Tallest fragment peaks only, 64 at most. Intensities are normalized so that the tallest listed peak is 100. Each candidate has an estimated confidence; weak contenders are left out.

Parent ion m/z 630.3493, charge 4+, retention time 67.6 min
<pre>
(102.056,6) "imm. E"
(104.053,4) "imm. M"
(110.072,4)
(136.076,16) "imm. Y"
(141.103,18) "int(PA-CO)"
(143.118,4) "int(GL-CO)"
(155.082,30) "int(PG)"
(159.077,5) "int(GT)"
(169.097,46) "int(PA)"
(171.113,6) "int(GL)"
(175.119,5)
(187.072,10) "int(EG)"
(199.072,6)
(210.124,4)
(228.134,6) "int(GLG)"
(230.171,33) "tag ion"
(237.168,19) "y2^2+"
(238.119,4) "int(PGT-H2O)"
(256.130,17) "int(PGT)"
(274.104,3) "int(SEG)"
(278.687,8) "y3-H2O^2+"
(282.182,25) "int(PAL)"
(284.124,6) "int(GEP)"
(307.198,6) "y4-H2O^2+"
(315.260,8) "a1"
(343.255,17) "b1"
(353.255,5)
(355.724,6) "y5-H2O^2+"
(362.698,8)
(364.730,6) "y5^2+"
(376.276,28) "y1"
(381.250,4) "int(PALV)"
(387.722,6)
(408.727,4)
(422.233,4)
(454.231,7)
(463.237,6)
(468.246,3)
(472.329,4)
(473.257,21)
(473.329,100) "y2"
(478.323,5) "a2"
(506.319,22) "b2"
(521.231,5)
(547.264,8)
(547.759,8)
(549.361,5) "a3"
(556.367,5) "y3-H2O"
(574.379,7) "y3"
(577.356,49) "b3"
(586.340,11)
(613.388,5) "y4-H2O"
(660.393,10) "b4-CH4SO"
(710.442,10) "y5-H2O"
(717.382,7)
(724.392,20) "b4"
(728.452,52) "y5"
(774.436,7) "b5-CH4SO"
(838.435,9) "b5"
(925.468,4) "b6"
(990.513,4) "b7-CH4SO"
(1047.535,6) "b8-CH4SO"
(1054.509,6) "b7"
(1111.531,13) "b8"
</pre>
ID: (tmt)-IYAM(ox)NSEGLGEPALVPGTPK(tmt), probability 0.99
Calculated monoisotopic mass: 2517.3555 Da; Error: +5.0 ppm; Cleavages seen: 12 of 19; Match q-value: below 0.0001; Measured neutral mass: 2517.368 Da

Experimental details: Biological source: Mus musculus. Sample conditions: material: skeletal muscle. Digestion of the proteins employed trypsin. Mass spectrometer: Q Exactive HF.